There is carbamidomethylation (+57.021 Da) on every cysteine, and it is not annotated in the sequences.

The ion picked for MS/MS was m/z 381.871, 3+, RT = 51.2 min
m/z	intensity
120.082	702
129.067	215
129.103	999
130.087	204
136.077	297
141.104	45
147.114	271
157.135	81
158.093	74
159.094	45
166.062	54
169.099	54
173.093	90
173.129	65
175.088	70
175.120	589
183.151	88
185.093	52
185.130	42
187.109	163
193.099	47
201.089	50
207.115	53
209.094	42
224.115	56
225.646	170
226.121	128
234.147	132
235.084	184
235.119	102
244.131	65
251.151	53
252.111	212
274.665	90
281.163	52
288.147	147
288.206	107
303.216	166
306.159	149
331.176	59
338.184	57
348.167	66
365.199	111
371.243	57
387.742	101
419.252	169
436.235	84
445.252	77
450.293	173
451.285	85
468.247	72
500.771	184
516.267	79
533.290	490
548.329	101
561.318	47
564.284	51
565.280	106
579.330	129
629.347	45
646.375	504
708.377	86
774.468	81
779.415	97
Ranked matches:
1) NHLAEEFKR, probability 0.99
Modified residues: none
Bonds covered: 7 of 8
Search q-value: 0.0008
Neutral mass: 1142.591 Da
Peak identities:
ion	m/z
immonium F	120.08
y1	175.12
b2	252.11
b2-NH3	235.08
y3	450.29
y3(2+)	225.65
y2	303.22
y4	579.33
b3	365.20
b5	565.28
y6	779.42
y5	708.38
b4	436.24
y1-NH3	158.09
b3-NH3	348.17
a2	224.12
y4-H2O(2+)	281.16
y4-H2O	561.32

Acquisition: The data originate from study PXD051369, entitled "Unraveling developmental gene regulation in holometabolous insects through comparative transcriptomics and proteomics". Species of origin: Bombyx mori. Sample conditions: material: whole animal; time: egg, freshly laid (white); stage: egg. Protein digestion was performed with trypsin. Spectra were acquired by HCD fragmentation; the instrument was Orbitrap Exploris 480.